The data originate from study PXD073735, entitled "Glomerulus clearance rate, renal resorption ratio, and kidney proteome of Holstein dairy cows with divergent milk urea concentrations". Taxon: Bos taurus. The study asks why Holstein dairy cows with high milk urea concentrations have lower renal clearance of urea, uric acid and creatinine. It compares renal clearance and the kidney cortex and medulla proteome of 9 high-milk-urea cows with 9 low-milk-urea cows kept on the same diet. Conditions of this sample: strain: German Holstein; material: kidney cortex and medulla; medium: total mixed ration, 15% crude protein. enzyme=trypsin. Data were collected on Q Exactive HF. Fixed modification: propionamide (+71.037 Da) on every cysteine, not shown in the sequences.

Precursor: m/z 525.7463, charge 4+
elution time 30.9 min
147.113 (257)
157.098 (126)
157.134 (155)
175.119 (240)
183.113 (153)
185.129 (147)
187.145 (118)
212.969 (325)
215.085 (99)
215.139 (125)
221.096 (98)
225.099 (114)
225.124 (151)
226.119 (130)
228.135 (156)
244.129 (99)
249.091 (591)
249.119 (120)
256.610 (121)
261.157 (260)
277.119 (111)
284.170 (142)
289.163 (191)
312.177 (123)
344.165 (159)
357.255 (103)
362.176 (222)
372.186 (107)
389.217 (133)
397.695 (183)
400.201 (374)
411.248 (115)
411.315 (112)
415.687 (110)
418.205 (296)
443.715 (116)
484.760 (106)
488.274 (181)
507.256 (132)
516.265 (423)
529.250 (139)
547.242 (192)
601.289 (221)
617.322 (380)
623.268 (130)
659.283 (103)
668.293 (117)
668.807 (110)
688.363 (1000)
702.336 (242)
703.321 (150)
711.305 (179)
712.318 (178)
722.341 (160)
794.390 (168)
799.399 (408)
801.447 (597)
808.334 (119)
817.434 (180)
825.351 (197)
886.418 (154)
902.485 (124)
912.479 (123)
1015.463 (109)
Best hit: LNSDSHGNIFESPTTSEHK
Assignment confidence: 0.99
PTMs: none
Formula: C88H134N26O34
Calculated monoisotopic mass: 2098.9556 Da
Mass error: +0.2 ppm
Intensity explained: 21%
Backbone bonds with an ion: 10 of 18
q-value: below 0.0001
Protein match: Lipopolysaccharide-responsive and beige-like anchor protein (LRBA, A0A3Q1MGD3)
Residues: 1222-1240
Assignments:
799.399	y7
400.201	y7^2
147.113	y1
702.336	y6
601.289	y5
825.351	b8
711.305	b7
228.135	b2
886.418	y8
284.170	y2
808.334	b8-17
443.715	y8^2
1015.463	y9